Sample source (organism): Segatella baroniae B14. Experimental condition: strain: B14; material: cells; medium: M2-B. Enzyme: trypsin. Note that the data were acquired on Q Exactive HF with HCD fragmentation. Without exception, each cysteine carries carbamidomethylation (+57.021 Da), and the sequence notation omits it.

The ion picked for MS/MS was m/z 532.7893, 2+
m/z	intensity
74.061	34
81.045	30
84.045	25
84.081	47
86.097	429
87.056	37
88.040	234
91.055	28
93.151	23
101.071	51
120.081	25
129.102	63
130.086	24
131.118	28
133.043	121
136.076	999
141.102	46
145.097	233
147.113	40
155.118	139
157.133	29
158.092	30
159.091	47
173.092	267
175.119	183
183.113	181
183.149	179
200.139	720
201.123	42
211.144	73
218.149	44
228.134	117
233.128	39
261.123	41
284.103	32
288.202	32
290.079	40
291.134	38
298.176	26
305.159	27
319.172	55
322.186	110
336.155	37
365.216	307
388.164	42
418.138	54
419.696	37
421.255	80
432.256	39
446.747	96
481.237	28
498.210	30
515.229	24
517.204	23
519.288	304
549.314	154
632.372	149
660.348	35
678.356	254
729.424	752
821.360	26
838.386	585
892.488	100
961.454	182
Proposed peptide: TAYPISLGSR
Estimated confidence: 0.99
Calculated monoisotopic mass: 1063.5662 Da | Mass error: -2.0 ppm | Intensity explained: 55% | Bonds covered: 7 of 9 | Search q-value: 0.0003 | From protein: Phenylalanine--tRNA ligase alpha subunit (pheS, D8DZF9) | Residues: 93-102 | Protein's organism: Segatella baroniae | Stretches of unproven order: T1-A2, G8-S9
Peak annotations:
m/z 74.061: a1
m/z 86.097: immonium L/I
m/z 136.076: immonium Y
m/z 145.097: a2
m/z 158.092: y1-NH3
m/z 173.092: b2
m/z 175.119: y1
m/z 183.113: int(IS-H2O)
m/z 183.149: int(PI-CO)
m/z 201.123: int(IS)
m/z 211.144: int(PI)
m/z 233.128: int(YP-CO)
m/z 261.123: int(YP)
m/z 298.176: int(PIS)
m/z 319.172: y3
m/z 336.155: b3
m/z 365.216: y7²⁺
m/z 432.256: y4
m/z 446.747: y8²⁺
m/z 519.288: y5
m/z 632.372: y6
m/z 729.424: y7
m/z 892.488: y8